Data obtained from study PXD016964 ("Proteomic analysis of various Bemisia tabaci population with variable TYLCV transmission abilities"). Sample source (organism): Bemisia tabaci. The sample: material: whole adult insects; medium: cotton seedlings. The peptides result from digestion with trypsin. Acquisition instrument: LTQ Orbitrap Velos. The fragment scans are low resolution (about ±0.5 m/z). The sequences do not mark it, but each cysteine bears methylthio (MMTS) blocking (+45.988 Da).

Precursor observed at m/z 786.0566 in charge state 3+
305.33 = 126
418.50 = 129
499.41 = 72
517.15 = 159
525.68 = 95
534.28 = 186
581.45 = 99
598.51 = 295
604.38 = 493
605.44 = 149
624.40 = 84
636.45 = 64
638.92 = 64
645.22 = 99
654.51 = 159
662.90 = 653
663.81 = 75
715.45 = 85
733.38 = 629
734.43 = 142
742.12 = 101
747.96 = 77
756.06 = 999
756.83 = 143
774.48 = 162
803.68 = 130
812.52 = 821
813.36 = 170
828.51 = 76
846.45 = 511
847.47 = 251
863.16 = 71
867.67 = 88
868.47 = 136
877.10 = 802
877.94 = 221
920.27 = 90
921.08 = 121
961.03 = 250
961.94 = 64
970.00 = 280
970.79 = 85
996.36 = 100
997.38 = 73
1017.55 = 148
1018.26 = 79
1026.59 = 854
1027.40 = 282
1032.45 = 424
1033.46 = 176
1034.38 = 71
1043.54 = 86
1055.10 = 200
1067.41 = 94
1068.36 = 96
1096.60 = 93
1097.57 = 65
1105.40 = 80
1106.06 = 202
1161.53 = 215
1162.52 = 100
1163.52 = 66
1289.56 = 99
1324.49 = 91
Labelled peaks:
y6 604.38
y7 733.38
y8 846.45
y9 1032.45
y10 1161.53
y10++ 581.45
y11 1289.56
y11++ 645.22
y18++ 1043.54
b5 624.40
b8 996.36
b9 1067.41
b9++ 534.28
b10++ 598.51
b11 1324.49
b11++ 662.90
b12++ 756.06
b13++ 812.52
b14++ 877.10
b15++ 920.27
b16++ 970.00
b17++ 1026.59
b18++ 1055.10
b19++ 1105.40
y5-H2O 499.41
y8-H2O 828.51
y11-H2O++ 636.45
b16-H2O++ 961.03
b17-H2O++ 1017.55
b19-H2O++ 1096.60
y5 or y9++ 517.15
y6 isotope 605.44
y7 isotope 734.43
y8 isotope 847.47
b8 isotope 997.38
y9 isotope 1033.46
y10 isotope 1162.52
Call: RNPQQDQEAQEWIESVLGTK
Reliability: 99%
Other contenders: none in contention
Modifications: none | Mass error: +1.0 ppm | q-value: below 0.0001 | Neutral mass: 2355.148 Da | Residues whose order the peaks leave open: R1-N2, P3-Q5, D6-E8